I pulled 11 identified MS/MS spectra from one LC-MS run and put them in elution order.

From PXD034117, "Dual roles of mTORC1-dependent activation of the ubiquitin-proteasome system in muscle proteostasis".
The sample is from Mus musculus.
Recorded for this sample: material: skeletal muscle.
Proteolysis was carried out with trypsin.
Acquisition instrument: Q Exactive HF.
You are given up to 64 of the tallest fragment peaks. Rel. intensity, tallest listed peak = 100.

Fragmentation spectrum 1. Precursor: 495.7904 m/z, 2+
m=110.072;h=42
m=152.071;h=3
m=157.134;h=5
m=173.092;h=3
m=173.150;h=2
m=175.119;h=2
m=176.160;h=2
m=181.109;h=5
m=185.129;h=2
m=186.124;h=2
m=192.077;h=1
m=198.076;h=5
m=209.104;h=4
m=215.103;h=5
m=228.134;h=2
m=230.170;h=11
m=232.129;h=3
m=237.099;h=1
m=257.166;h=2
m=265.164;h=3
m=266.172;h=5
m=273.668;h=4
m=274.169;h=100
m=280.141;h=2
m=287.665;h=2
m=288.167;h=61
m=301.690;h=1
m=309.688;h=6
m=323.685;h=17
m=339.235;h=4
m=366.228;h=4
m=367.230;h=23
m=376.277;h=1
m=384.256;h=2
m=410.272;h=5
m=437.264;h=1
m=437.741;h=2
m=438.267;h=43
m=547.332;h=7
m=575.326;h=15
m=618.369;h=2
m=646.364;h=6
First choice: [TMT6plex]-HAHAINV [highly likely, 95%]
Error: +5.3 ppm | Cleavages seen: 5 of 6 | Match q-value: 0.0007 | Protein: LIM domain-binding protein 3 (Ldb3, Q9JKS4) | Organism: Mus musculus | Precursor neutral mass: 989.566 Da | Residues whose order the peaks leave open: N6-V7
Fragment assignments: y2 at 232.129, b1 at 367.230, b2 at 438.267, b3 at 575.326, b4 at 646.364, b4++ at 323.685, y2-NH3 at 215.103, a1 at 339.235, a2 at 410.272, a3 at 547.332, a4 at 618.369, internal-AI-CO at 157.134, internal-AH-CO at 181.109, internal-AI at 185.129, internal-AH at 209.104, internal-IN at 228.134, internal-AHA at 280.141, imm H at 110.072, whole tag at 230.170

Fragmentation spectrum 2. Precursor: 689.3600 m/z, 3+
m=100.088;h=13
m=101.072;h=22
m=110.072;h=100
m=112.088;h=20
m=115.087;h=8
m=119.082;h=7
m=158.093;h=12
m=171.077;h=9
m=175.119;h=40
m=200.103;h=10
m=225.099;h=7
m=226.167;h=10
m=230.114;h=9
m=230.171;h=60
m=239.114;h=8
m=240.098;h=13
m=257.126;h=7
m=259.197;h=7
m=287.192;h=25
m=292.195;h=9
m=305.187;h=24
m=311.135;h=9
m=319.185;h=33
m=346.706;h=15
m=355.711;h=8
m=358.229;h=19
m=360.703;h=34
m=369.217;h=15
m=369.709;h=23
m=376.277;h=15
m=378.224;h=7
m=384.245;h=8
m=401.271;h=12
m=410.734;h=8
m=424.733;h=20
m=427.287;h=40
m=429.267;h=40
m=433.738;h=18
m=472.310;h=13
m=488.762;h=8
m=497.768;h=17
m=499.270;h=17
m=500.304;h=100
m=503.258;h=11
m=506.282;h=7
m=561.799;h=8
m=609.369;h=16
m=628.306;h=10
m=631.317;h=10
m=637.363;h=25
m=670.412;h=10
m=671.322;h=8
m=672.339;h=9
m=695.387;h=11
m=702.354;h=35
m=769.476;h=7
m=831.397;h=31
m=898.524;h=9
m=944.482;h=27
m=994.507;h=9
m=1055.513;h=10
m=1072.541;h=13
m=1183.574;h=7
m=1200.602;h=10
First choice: [TMT6plex]-QAAHTQQQLEAQAQER [almost certain, 99%]
Error: +3.8 ppm | Cleavages seen: 13 of 15 | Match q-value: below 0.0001 | Protein: Pericentrin (Pcnt, P48725) | Organism: Mus musculus | Precursor neutral mass: 2065.058 Da | Residues whose order the peaks leave open: A13-E15
Fragment assignments: y1 at 175.119, y4 at 503.258, y5 at 631.317, y6 at 702.354, y7 at 831.397, y8 at 944.482, y9 at 1072.541, y10 at 1200.602, b1 at 358.229, b2 at 429.267, b3 at 500.304, b4 at 637.363, b4++ at 319.185, b5++ at 369.709, b6++ at 433.738, b7++ at 497.768, b8++ at 561.799, y1-NH3 at 158.093, y9-NH3 at 1055.513, y10-NH3 at 1183.574, b5-H2O++ at 360.703, b6-H2O++ at 424.733, b7-H2O++ at 488.762, a2 at 401.271, a3 at 472.310, a4 at 609.369, internal-AQ at 200.103, internal-TQ at 230.114, internal-HT at 239.114, internal-QQ at 257.126, imm Q at 101.072, imm H at 110.072, imm R-NH3 at 112.088, whole tag at 230.171

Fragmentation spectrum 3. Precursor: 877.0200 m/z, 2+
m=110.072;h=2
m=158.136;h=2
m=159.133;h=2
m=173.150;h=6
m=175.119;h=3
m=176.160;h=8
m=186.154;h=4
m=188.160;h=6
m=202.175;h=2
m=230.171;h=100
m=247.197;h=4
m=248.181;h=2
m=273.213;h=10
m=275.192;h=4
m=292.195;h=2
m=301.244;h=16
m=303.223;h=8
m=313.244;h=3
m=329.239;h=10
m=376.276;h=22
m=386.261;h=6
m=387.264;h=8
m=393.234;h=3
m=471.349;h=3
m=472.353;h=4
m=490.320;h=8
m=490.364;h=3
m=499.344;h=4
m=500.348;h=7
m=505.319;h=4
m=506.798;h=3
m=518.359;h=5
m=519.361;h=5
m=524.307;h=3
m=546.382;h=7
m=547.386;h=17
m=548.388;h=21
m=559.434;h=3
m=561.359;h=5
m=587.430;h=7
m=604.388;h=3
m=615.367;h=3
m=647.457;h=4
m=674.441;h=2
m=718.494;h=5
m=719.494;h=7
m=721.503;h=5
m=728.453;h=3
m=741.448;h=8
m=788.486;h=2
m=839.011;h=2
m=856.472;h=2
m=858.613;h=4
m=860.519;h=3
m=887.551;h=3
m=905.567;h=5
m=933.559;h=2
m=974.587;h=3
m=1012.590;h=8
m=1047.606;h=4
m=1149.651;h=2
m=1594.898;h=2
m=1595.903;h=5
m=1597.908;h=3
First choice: [TMT6plex]-YFK[TMT6plex]DHVEK[TMT6plex] [highly likely, 90%]
Error: +4.3 ppm | Cleavages seen: 6 of 7 | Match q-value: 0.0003 | Protein: Kelch-like protein 41 (Klhl41, A2AUC9) | Organism: Mus musculus | Precursor neutral mass: 1752.025 Da | Residues whose order the peaks leave open: F2-K3
Fragment assignments: y1 at 376.276, y2 at 505.319, y3 at 604.388, y4 at 741.448, y5 at 856.472, b1 at 393.234, b4 at 1012.590, b4++ at 506.798, b5 at 1149.651, imm H at 110.072, whole tag at 230.171

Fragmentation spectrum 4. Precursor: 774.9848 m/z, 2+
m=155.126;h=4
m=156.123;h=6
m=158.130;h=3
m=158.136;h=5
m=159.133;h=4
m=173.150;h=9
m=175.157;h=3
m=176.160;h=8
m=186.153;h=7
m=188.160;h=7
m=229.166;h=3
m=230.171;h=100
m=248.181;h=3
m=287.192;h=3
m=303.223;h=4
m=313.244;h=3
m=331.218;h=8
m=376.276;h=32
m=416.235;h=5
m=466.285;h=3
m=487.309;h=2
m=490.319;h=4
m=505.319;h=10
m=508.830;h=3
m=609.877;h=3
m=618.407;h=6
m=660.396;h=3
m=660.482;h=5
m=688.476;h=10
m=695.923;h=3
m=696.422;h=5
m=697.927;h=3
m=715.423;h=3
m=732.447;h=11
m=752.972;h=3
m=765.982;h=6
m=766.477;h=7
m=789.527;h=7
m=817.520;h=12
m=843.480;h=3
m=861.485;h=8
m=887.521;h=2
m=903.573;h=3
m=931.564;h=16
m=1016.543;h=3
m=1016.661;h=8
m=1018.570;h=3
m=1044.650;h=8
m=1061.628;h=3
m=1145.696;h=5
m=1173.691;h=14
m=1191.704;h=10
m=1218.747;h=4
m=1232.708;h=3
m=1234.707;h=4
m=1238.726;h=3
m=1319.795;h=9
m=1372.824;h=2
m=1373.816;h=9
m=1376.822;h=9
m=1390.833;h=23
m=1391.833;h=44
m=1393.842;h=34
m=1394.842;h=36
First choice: [TMT6plex]-TK[TMT6plex]ENLEK[TMT6plex] [almost certain, 99%]
Error: +3.8 ppm | Cleavages seen: 6 of 6 | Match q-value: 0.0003 | Protein: Caveolae-associated protein 1 (Cavin1, O54724) | Organism: Mus musculus | Precursor neutral mass: 1547.955 Da | Residues whose order the peaks leave open: none
Fragment assignments: y1 at 376.276, y2 at 505.319, y3 at 618.407, y4 at 732.447, y5 at 861.485, y6 at 1218.747, y6++ at 609.877, b1 at 331.218, b2 at 688.476, b3 at 817.520, b4 at 931.564, b4++ at 466.285, b5 at 1044.650, b6 at 1173.691, y2-H2O at 487.309, y4-NH3 at 715.423, y5-H2O at 843.480, a1 at 303.223, a2 at 660.482, a3 at 789.527, a4 at 903.573, a6 at 1145.696, precursor-H2O++ at 765.982, precursor-NH3++ at 766.477, whole tag at 230.171

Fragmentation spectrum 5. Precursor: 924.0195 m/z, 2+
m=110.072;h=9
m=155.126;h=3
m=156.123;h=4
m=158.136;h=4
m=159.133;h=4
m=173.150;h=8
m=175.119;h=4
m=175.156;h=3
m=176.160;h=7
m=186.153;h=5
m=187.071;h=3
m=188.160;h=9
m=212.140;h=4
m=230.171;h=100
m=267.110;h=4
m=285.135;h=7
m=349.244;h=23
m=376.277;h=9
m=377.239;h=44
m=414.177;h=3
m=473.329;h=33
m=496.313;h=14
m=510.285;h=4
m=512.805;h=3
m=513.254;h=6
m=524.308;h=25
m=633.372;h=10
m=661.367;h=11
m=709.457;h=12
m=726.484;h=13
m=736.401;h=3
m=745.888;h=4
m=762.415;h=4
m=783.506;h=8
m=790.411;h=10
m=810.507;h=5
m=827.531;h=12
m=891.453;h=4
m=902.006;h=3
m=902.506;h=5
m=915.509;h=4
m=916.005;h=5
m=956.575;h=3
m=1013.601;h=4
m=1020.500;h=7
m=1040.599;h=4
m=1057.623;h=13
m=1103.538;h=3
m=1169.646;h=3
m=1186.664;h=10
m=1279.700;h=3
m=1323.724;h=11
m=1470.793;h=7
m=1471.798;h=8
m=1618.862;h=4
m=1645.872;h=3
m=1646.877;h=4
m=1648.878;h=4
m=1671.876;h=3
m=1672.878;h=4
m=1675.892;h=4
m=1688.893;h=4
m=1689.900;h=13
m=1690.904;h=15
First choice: [TMT6plex]-FFHETETPRPK[TMT6plex] [almost certain, 99%]
Error: +5.5 ppm | Cleavages seen: 9 of 10 | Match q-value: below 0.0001 | Protein: NADH dehydrogenase [ubiquinone] 1 alpha subcomplex subunit 6 (Ndufa6, Q9CQZ5) | Organism: Mus musculus | Precursor neutral mass: 1846.024 Da | Residues whose order the peaks leave open: P8-R9
Fragment assignments: y1 at 376.277, y2 at 473.329, y4 at 726.484, y5 at 827.531, y6 at 956.575, y7 at 1057.623, y8 at 1186.664, y9 at 1323.724, y10 at 1470.793, b1 at 377.239, b2 at 524.308, b3 at 661.367, b4 at 790.411, b5 at 891.453, b6 at 1020.500, y4-NH3 at 709.457, y5-NH3 at 810.507, y7-NH3 at 1040.599, y8-NH3 at 1169.646, b7-H2O at 1103.538, a1 at 349.244, a2 at 496.313, a3 at 633.372, a4 at 762.415, precursor-NH3++ at 915.509, internal-HE at 267.110, internal-FH at 285.135, internal-FHE at 414.177, imm H at 110.072, whole tag at 230.171, precursor-NH3++ isotope at 916.005, y10 isotope at 1471.798

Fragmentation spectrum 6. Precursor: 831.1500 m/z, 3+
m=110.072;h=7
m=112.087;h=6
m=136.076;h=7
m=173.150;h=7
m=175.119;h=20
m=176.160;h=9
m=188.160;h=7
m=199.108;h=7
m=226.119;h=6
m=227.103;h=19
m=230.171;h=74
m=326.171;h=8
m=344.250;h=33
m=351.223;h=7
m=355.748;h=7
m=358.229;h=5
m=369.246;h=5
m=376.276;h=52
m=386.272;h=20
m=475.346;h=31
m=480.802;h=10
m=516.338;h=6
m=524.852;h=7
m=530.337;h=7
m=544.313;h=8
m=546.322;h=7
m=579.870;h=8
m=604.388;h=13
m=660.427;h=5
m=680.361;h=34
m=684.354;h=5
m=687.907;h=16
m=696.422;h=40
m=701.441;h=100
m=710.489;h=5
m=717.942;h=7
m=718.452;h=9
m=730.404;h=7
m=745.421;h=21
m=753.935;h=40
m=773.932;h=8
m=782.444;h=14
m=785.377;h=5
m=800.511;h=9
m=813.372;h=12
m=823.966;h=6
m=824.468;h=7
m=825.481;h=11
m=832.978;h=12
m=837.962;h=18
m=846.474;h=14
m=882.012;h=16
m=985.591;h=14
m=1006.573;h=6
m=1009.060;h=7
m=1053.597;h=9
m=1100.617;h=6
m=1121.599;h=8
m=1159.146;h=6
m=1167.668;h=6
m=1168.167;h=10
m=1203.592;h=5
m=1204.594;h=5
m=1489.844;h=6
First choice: [TMT6plex]-RPLRPQVVTDDGQVPEVK[TMT6plex] [highly likely, 90%]
Error: -1.7 ppm | Cleavages seen: 9 of 17 | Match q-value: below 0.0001 | Protein: Adipocyte plasma membrane-associated protein (Apmap, Q9D7N9) | Organism: Mus musculus | Precursor neutral mass: 2490.428 Da | Residues whose order the peaks leave open: P2-D10
Fragment assignments: y1 at 376.276, y2 at 475.346, y3 at 604.388, y4 at 701.441, y4++ at 351.223, y5 at 800.511, y7 at 985.591, y8 at 1100.617, y17++ at 1053.597, b1 at 386.272, b10++ at 696.422, b11++ at 753.935, b12++ at 782.444, b13++ at 846.474, b16++ at 1009.060, b6-NH3++ at 480.802, b7-NH3++ at 530.337, b8-NH3++ at 579.870, b10-NH3++ at 687.907, b11-NH3 at 1489.844, b11-NH3++ at 745.421, b12-NH3++ at 773.932, b13-NH3++ at 837.962, precursor-NH3+++ at 825.481, internal-PE-CO at 199.108, internal-PQ at 226.119, internal-PE at 227.103, internal-VPE at 326.171, imm R-NH3 at 112.087, whole tag at 230.171

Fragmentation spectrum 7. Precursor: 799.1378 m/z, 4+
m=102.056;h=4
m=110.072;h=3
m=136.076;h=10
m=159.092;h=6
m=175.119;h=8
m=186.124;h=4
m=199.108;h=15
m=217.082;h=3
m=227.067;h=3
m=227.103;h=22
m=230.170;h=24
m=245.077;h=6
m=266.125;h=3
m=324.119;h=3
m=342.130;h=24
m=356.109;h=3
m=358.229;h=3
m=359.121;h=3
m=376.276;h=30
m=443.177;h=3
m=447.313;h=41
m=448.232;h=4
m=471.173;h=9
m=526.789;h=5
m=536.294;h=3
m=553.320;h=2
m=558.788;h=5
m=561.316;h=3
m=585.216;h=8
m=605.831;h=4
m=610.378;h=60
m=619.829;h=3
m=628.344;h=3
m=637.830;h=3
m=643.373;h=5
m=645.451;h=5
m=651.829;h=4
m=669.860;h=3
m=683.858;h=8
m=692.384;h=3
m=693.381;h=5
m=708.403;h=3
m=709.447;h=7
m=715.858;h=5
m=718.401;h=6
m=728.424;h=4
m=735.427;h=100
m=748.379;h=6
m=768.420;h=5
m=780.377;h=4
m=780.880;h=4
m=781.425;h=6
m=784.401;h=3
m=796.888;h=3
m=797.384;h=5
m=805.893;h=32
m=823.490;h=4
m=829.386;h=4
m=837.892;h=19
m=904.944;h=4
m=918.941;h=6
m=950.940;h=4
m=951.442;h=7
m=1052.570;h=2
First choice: [TMT6plex]-QREPTM[Oxidation]QWQEDPEPEDENVYAK[TMT6plex] [almost certain, 99%]
Error: +4.5 ppm | Cleavages seen: 13 of 21 | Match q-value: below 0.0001 | Protein: NADH dehydrogenase [ubiquinone] 1 beta subcomplex subunit 11, mitochondrial (Ndufb11, O09111) | Organism: Mus musculus | Precursor neutral mass: 3192.522 Da | Residues whose order the peaks leave open: R2-E3, P4-Q7, P12-E13, P14-E17
Fragment assignments: y1 at 376.276, y2 at 447.313, y3 at 610.378, y4 at 709.447, y5 at 823.490, b1 at 358.229, b3 at 643.373, b7++ at 558.788, b8++ at 651.829, b9++ at 715.858, b10++ at 780.377, b11++ at 837.892, b13++ at 950.940, b7-CH4SO at 1052.570, b11-NH3++ at 829.386, internal-EDP-H2O at 324.119, internal-EDP at 342.130, internal-DEN at 359.121, internal-EDPE at 471.173, internal-PEDEN at 585.216, imm E at 102.056, imm Y at 136.076, imm W at 159.092, whole tag at 230.170, b10++ isotope at 780.880, b13++ isotope at 951.442

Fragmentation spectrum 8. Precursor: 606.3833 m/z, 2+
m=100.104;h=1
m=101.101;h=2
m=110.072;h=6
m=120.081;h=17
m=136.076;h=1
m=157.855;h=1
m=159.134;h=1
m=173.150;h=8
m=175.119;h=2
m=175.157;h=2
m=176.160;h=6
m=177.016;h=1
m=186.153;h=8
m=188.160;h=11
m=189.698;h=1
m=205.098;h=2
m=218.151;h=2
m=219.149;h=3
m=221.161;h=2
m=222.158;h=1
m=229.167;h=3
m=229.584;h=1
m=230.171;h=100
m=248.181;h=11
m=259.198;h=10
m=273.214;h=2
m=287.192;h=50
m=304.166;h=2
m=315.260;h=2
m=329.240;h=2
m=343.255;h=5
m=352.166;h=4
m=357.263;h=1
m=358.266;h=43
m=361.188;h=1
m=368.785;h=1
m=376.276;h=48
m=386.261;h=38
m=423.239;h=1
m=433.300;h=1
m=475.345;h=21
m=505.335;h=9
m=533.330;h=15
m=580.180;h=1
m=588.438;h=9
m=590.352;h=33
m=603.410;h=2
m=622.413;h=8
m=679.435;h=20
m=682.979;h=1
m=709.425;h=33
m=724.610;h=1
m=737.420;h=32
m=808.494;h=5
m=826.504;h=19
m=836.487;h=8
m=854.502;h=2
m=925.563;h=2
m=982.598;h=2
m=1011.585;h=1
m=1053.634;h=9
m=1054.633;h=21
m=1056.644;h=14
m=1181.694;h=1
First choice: [TMT6plex]-GVFGFVK[TMT6plex] [almost certain, 99%]
Error: +3.4 ppm | Cleavages seen: 6 of 6 | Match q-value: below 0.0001 | Protein: Obscurin (Obscn, A2AAJ9) | Organism: Mus musculus | Precursor neutral mass: 1210.752 Da | Residues whose order the peaks leave open: none
Fragment assignments: y1 at 376.276, y2 at 475.345, y3 at 622.413, y4 at 679.435, y5 at 826.504, b1 at 287.192, b2 at 386.261, b3 at 533.330, b4 at 590.352, b5 at 737.420, b6 at 836.487, a1 at 259.198, a2 at 358.266, a3 at 505.335, a5 at 709.425, a6 at 808.494, internal-FG at 205.098, internal-VFG at 304.166, internal-FGF at 352.166, imm F at 120.081, whole tag at 230.171

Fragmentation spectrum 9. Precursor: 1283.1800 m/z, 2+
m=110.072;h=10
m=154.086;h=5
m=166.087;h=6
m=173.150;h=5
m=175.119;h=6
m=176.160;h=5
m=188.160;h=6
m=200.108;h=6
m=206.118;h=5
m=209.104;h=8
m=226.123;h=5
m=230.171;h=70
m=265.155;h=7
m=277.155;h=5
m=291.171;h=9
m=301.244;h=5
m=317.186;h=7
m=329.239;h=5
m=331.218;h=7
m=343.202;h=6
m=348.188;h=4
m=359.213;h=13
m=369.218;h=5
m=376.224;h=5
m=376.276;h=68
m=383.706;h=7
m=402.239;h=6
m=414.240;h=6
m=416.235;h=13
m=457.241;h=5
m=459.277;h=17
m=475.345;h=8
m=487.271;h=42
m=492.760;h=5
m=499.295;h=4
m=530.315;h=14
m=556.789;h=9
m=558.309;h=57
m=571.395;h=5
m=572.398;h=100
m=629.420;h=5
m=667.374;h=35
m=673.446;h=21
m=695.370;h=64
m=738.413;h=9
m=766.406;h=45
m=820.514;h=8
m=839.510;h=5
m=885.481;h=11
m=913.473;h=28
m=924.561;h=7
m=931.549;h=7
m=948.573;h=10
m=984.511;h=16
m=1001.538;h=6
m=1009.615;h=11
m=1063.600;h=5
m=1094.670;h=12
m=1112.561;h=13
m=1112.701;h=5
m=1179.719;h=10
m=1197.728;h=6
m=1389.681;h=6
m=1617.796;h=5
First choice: [TMT6plex]-EGAAHAFAQYNLDQFTPVK[TMT6plex] [almost certain, 99%]
Error: +1.0 ppm | Cleavages seen: 17 of 18 | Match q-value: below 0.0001 | Protein: F-actin-capping protein subunit alpha-2 (Capza2, P47754) | Organism: Mus musculus | Precursor neutral mass: 2564.345 Da | Residues whose order the peaks leave open: Y10-N11
Fragment assignments: y1 at 376.276, y2 at 475.345, y3 at 572.398, y4 at 673.446, y5 at 820.514, y6 at 948.573, y7 at 1063.600, b1 at 359.213, b2 at 416.235, b3 at 487.271, b4 at 558.309, b5 at 695.370, b6 at 766.406, b7 at 913.473, b8 at 984.511, b9 at 1112.561, b9++ at 556.789, b11 at 1389.681, b13 at 1617.796, y6-NH3 at 931.549, a1 at 331.218, a3 at 459.277, a4 at 530.315, a5 at 667.374, a6 at 738.413, a7 at 885.481, internal-AH at 209.104, imm H at 110.072, whole tag at 230.171

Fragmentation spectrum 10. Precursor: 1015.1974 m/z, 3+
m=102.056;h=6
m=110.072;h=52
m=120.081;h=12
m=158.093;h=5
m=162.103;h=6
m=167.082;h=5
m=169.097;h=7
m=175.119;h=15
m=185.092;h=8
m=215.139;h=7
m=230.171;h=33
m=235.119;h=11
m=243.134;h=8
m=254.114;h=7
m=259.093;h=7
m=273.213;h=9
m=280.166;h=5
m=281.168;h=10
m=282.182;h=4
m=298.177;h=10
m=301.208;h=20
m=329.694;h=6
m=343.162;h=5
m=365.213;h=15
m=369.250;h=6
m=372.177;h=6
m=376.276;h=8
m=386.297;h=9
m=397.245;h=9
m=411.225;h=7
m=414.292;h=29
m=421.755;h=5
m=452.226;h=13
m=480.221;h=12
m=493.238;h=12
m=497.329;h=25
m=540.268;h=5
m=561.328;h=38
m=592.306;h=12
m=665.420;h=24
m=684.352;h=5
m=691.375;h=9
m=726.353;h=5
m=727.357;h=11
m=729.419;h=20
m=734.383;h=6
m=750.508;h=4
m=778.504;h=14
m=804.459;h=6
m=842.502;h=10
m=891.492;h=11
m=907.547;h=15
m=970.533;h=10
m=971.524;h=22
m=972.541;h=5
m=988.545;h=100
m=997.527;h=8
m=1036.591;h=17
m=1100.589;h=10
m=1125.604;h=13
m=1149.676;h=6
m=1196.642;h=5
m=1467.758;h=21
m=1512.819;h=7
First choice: [TMT6plex]-ALM[Oxidation]PALEELTFDPSSAHPSLVVSSSGR [almost certain, 99%]
Error: +5.5 ppm | Cleavages seen: 16 of 26 | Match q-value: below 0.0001 | Protein: Tripartite motif-containing protein 72 (Trim72, Q1XH17) | Organism: Mus musculus | Precursor neutral mass: 3042.570 Da | Residues whose order the peaks leave open: P4-A5, L9-D12, P13-S15, S23-G26
Fragment assignments: y1 at 175.119, y5 at 493.238, y6 at 592.306, y7 at 691.375, y8 at 804.459, y9 at 891.492, y10 at 988.545, y11 at 1125.604, y12 at 1196.642, y15 at 1467.758, y15++ at 734.383, b1 at 301.208, b2 at 414.292, b3 at 561.328, b5 at 729.419, b6 at 842.502, b8 at 1100.589, y1-NH3 at 158.093, y10-H2O at 970.533, y10-NH3 at 971.524, b3-CH4SO at 497.329, b5-CH4SO at 665.420, b6-CH4SO at 778.504, b7-CH4SO at 907.547, b8-CH4SO at 1036.591, b9-CH4SO at 1149.676, b12-CH4SO at 1512.819, a1 at 273.213, a2 at 386.297, internal-PS-H2O at 167.082, internal-PA at 169.097, internal-PS at 185.092, internal-LT at 215.139, internal-HP at 235.119, internal-LE at 243.134, internal-EE at 259.093, internal-PSL-H2O at 280.166, internal-PAL at 282.182, internal-PSL at 298.177, internal-PSSA at 343.162, internal-LEE at 372.177, internal-PSLV at 397.245, internal-PALE at 411.225, internal-PSSAH at 480.221, internal-PALEE at 540.268, imm E at 102.056, imm H at 110.072, imm F at 120.081, whole tag at 230.171

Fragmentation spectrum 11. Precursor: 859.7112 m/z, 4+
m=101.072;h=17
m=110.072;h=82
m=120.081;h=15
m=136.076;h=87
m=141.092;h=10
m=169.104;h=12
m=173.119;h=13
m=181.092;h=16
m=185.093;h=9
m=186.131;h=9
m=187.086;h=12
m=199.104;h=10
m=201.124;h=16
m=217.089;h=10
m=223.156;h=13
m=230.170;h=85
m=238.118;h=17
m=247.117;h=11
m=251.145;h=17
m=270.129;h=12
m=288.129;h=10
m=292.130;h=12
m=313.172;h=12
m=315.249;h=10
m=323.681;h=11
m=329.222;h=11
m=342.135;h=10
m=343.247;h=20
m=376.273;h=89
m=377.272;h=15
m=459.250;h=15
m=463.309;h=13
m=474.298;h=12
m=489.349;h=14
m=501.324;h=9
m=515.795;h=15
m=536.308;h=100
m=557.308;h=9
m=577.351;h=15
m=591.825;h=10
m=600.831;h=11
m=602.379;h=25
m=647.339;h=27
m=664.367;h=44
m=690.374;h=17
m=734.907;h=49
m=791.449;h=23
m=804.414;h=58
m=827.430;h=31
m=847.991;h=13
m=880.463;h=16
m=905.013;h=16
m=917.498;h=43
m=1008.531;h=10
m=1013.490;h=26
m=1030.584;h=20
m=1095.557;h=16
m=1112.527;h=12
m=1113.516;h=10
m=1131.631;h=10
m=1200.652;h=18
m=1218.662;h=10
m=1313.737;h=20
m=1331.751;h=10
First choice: [TMT6plex]-IMSENLLTSIHILNVDTADIGEYQC[Carbamidomethyl]K[TMT6plex] [highly likely, 90%]
Error: +9.5 ppm | Cleavages seen: 17 of 25 | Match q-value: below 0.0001 | Protein: Titin (Ttn, A2ASS6) | Organism: Mus musculus | Precursor neutral mass: 3434.816 Da | Residues whose order the peaks leave open: I1-M2, S3-E4, V15-I20, G21-E22
Fragment assignments: y1 at 376.273, y2 at 536.308, y3 at 664.367, y4 at 827.430, y6 at 1013.490, b2 at 474.298, b4 at 690.374, b5 at 804.414, b6 at 917.498, b7 at 1030.584, b8 at 1131.631, b9 at 1218.662, b10 at 1331.751, b11++ at 734.907, b12++ at 791.449, b13++ at 847.991, b14++ at 905.013, y3-NH3 at 647.339, b9-H2O at 1200.652, b10-H2O at 1313.737, internal-SI at 201.124, internal-YQ at 292.130, imm Q at 101.072, imm H at 110.072, imm Y at 136.076, whole tag at 230.170